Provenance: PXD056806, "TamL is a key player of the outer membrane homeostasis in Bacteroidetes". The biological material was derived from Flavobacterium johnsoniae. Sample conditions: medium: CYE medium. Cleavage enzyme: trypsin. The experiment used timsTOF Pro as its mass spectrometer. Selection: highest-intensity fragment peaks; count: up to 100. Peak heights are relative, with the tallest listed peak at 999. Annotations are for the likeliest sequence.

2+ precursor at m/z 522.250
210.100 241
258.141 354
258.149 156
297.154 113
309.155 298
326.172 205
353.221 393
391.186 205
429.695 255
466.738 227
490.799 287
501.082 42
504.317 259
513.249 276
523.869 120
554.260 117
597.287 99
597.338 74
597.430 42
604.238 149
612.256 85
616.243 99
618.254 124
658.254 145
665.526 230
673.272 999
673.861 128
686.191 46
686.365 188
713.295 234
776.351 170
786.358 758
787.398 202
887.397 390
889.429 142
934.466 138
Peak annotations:
258.149  b(3)
353.221  b(4)-H2O
513.249  p-H2O++
616.243  y(5)
673.272  y(6)
786.358  y(7)
887.397  y(8)
Possible identities:
1. GVTIGDC(cam)GHK	90%
Formula: C42H70N14O15S; Theoretical neutral mass: 1042.4866 Da; Share of listed intensity explained: 38%; Precursor neutral mass: 1042.485 Da